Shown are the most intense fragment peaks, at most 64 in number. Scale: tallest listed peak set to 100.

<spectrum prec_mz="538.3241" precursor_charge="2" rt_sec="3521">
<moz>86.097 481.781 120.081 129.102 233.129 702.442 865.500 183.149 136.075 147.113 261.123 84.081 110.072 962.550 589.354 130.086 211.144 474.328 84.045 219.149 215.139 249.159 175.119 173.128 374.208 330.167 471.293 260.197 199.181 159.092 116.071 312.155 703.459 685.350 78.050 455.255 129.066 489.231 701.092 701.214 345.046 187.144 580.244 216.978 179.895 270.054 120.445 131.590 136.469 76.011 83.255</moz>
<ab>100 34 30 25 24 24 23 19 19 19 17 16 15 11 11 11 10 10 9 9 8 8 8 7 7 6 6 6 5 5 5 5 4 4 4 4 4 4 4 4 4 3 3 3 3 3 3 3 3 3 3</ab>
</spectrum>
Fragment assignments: 147.113 -> y1 | 260.197 -> y2 | 474.328 -> y4 | 589.354 -> y5 | 702.442 -> y6 | 865.500 -> y7 | 962.550 -> y8 | 481.781 -> y8^2 | 211.144 -> b2 | 374.208 -> b3 | 129.102 -> y1-18 | 130.086 -> y1-17 | 685.350 -> b6-18 | 183.149 -> a2 | 187.144 -> internal-TL-28 | 215.139 -> internal-TL | 233.129 -> internal-PY-28 | 261.123 -> internal-PY | 312.155 -> internal-IDT-18 | 330.167 -> internal-IDT | 489.231 -> internal-PYID | 84.081 -> imm K-17 | 86.097 -> imm L/I | 136.075 -> imm Y
Leading candidate: LPYIDTLLK [very strong, 99%]
PTMs: none
Molecular formula: C52H86N10O14
Monoisotopic mass: 1074.6325 Da
Error: +1.1 ppm
Share of listed intensity explained: 72%
Bonds covered: 7 of 8
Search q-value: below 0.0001
Precursor neutral mass: 1074.634 Da
Order not fixed by the main ion series: T6-L7

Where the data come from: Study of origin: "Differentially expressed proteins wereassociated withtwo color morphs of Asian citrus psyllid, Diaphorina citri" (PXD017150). The sample derives from Diaphorina citri. Enzyme used for proteolysis: trypsin. Run on Q Exactive.